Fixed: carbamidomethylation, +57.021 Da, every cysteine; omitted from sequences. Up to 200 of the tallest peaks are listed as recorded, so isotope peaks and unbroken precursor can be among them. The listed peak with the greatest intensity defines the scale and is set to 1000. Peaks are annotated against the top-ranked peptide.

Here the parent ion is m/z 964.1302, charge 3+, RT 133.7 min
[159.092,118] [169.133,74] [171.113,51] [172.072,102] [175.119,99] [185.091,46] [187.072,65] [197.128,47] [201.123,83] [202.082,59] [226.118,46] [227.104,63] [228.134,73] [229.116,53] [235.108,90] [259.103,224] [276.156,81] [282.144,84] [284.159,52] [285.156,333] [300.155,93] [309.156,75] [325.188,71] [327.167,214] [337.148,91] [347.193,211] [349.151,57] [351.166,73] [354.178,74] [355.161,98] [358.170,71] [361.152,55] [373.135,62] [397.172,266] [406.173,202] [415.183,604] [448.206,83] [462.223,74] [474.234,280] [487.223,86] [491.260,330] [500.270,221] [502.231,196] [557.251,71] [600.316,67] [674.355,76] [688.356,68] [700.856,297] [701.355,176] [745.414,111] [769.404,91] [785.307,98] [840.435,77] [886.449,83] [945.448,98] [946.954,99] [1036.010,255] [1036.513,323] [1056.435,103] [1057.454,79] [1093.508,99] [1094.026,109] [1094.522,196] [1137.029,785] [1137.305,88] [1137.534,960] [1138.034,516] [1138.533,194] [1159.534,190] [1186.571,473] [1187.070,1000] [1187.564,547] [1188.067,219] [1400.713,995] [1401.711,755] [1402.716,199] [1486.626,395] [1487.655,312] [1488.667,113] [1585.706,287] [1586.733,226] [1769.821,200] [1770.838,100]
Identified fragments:
mz,ion
1187.070,y21^2+ iso1
1137.534,y20^2+ iso1
1137.029,y20^2+
1187.564,y21^2+ iso2
1138.034,y20^2+ iso2
1186.571,y21^2+
1486.626,y12
285.156,int. NGL
1036.513,y18^2+ iso1
1585.706,y13
1036.010,y18^2+
259.103,int. SNG
1188.067,y21^2+ iso3
347.193,y3
406.173,b4
1769.821,y15
502.231,b5-17
1138.533,y20^2+ iso3
1056.435,y8
1770.838,y15 iso1
1093.508,y19^2+
785.307,y6
235.108,b2
276.156,y2
462.223,y4
600.316,b6-18
349.151,b3
Possible peptides:
#1 FSNGLVSDSTLALVTTIDRDYCDAEK (prob. 0.99)
Error: -0.5 ppm | Share of listed intensity explained: 49% | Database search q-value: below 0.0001 | Species: Ruegeria pomeroyi | Order not shown by the fragments: F1-S2, S9-L11, A12-L13, T15-D18, R19-D20, Y21-C22, E25-K26

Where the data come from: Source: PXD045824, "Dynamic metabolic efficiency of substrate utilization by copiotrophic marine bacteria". Organisms in this study: Alteromonas macleodii and Ruegeria pomeroyi DSS-3. Protease for the digest: trypsin. Instrument used: Orbitrap Fusion.